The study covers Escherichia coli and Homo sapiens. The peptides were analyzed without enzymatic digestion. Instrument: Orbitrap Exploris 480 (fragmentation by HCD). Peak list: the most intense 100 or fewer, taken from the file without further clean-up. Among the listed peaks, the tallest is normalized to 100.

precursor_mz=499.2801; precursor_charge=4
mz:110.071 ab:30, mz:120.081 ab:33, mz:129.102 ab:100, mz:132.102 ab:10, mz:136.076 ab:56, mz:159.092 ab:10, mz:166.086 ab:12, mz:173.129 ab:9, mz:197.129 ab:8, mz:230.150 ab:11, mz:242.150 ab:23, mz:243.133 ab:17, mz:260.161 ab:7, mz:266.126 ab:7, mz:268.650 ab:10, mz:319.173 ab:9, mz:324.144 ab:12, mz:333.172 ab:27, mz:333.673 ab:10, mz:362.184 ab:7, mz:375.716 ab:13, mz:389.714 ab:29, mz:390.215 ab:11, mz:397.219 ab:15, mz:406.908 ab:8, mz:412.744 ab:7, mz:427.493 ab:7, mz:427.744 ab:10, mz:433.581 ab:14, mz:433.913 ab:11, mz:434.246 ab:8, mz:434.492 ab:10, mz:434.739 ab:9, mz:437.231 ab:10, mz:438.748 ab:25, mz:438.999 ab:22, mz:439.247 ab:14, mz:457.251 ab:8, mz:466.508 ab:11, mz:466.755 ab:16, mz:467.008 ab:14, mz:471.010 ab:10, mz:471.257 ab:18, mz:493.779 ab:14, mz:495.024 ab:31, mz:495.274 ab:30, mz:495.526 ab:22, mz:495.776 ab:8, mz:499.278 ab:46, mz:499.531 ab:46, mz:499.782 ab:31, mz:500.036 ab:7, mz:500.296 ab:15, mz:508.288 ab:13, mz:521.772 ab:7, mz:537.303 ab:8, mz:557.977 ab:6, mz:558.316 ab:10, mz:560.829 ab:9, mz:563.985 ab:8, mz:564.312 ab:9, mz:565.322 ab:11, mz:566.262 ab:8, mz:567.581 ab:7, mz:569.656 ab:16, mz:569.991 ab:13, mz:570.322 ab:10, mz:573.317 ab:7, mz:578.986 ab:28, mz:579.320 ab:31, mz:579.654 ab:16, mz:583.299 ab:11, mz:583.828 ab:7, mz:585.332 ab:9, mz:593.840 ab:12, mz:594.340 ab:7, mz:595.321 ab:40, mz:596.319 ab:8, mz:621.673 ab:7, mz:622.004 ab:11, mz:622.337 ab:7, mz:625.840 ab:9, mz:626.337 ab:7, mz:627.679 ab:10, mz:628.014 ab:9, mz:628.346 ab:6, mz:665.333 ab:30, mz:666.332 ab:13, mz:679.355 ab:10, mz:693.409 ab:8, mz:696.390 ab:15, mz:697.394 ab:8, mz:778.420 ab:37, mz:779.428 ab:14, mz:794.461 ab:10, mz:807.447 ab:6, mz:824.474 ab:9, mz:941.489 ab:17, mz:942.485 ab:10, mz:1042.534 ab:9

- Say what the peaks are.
  132.102 y1 +L, 260.161 y2 +Q, 397.219 y3 +H, 583.299 y4 +W, 696.390 y5 +L, 824.474 y6 +K, 412.744 y6(2+), 268.650 b4(2+), 665.333 b5 +E, 333.172 b5(2+), 778.420 b6 +L, 389.714 b6(2+), 941.489 b7 +Y, 1042.534 b8 +T, 521.772 b8(2+), 433.581 b10(3+) +KK, 578.986 b13(3+) +LWH, 621.673 b14(3+) +Q, 242.150 y2-H2O, 243.133 y2-NH3, 679.355 y5-NH3, 807.447 y6-NH3, 495.024 precursor-NH3(4+), 499.278 precursor(4+), 437.231 int LWH, 565.322 int KLWH, 110.071 immonium H, 136.076 immonium Y, 159.092 immonium W, 333.673 b5(2+) iso1, 390.215 b6(2+) iso1, 433.913 b10(3+) iso1, 434.246 b10(3+) iso2, 495.274 precursor-NH3(4+) iso1, 495.526 precursor-NH3(4+) iso2, 495.776 precursor-NH3(4+) iso3, 499.531 precursor(4+) iso1, 499.782 precursor(4+) iso2, 500.036 precursor(4+) iso3, 579.320 b13(3+) iso1, 579.654 b13(3+) iso2, 622.004 b14(3+) iso1, 622.337 b14(3+) iso2, 666.332 b5 iso1, 697.394 y5 iso1, 779.428 b6 iso1, 942.485 b7 iso1

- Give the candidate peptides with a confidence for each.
  1. HRLEELYTKKLWHQL (confidence 0.99)

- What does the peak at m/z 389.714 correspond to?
  m/z 389.714 represents b6(2+), namely the first 6 residues (HRLEEL), charge 2+.

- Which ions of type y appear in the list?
  y1, y2, y3, y4, y5 and y6.

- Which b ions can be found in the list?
  b4, b5, b6, b7, b8, b10, b13 and b14.